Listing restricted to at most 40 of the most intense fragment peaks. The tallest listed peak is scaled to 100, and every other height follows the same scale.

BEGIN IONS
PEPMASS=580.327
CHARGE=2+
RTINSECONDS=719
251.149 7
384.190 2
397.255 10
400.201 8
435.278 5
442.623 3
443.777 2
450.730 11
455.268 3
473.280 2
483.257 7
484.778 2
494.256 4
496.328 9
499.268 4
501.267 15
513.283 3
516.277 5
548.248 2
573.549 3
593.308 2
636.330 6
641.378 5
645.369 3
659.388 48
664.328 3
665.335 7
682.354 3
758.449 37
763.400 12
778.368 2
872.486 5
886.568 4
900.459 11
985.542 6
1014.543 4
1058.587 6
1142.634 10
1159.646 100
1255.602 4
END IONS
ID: TGDKVYVHLK (almost certain, 99%)
PTMs: none | Chemical formula: C53H86N14O15 | Theoretical neutral mass: 1158.6397 Da | Bond coverage: 7 of 9 | Species: Homo sapiens
Peak annotations: int(HL) (251.149); b4-18 (384.190); y3 (397.255); int(YVH) (400.201); y7^2 (443.777); b8^2 (450.730); b5-18 (483.257); y4 (496.328); int(VYVH) (499.268); b5 (501.267); int(YVHL) (513.283); a6 (636.330); y5 (659.388); b6 (664.328); y6 (758.449); b7 (763.400); y7 (886.568); b8 (900.459); y9 (1058.587); precursor (1159.646)

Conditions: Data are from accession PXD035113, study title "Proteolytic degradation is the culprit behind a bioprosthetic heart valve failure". The sample under study is from Homo sapiens. The peptides come from proteins digested with trypsin. The instrument in this experiment was maXis.